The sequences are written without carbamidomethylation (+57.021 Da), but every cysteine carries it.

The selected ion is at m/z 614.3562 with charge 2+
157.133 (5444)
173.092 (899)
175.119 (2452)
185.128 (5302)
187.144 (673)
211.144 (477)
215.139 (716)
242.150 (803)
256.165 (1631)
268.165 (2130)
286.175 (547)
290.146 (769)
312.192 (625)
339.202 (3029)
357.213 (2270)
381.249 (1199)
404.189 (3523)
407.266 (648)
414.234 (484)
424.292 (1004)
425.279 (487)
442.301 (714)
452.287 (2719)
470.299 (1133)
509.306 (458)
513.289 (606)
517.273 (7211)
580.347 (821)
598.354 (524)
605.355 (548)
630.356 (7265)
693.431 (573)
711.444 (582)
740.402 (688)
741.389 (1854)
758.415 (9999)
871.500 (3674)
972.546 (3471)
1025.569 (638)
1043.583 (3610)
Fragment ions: 175.12 y1, 290.15 y2, 404.19 y3, 517.27 y4, 630.36 y5, 758.42 y6, 871.50 y7, 972.55 y8, 1043.58 y9, 185.13 b2, 256.17 b3, 357.21 b4, 470.30 b5, 598.35 b6, 711.44 b7, 740.40 y6-H2O, 741.39 y6-NH3, 1025.57 y9-H2O, 513.29 y9-H2O++, 339.20 b4-H2O, 452.29 b5-H2O, 580.35 b6-H2O, 693.43 b7-H2O, 157.13 a2, 442.30 a5, 605.36 parent-H2O++, 173.09 internal AT, 187.14 internal TL-CO, 215.14 internal TL, 242.15 internal LQ, 268.17 internal LAT-H2O, 286.18 internal LAT, 414.23 internal ATLQ
Interpretation: ALATLQIINDR
Match confidence: 99%
Modified residues: none
Formula: C53H94N16O17
Calculated mass: 1226.6983 Da
Mass error: -0.4 ppm
Intensity explained: 94%
Backbone bonds with an ion: 9 of 10
Source protein: Exostosin-2 (EXT2, Q93063)
Protein positions: 407-417
Protein's organism: Homo sapiens
Neutral mass: 1226.698 Da
Residues the ladder does not order: A1-L2

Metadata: Species of origin: Homo sapiens. Fragmentation mode: HCD.